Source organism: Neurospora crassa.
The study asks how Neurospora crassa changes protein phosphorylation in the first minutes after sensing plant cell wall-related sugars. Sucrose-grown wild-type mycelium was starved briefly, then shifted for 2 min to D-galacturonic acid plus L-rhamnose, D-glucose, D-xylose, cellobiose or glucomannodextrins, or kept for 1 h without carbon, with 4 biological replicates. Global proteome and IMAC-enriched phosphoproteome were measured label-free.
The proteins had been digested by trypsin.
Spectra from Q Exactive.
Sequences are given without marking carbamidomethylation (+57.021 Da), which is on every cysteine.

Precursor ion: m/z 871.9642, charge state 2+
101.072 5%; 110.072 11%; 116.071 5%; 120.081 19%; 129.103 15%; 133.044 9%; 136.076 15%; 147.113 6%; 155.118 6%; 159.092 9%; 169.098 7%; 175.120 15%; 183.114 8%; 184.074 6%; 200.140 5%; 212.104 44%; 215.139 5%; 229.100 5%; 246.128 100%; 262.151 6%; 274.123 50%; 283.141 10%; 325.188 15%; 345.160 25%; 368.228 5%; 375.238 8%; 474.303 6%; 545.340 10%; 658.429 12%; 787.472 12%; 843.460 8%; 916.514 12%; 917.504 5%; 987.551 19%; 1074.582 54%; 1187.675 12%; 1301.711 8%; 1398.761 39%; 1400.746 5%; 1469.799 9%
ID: CIAPNISAEEIAVLSR [0.90]
Chemical formula: C74H127N21O25S
Mass error: +6.1 ppm
Backbone bonds with an ion: 14 of 15
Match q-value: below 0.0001
Species: Neurospora crassa
Precursor neutral mass: 1741.914 Da
Ions assigned: a1 (133.044), internal AP (169.098), y1 (175.120), internal PN (212.104), a2 (246.128), y2 (262.151), b2 (274.123), internal APN (283.141), internal PNI (325.188), b3 (345.160), y3 (375.238), y4 (474.303), y5 (545.340), y6 (658.429), y7 (787.472), y8 (916.514), y9 (987.551), y10 (1074.582), y11 (1187.675), y12 (1301.711), y13 (1398.761), y14 (1469.799)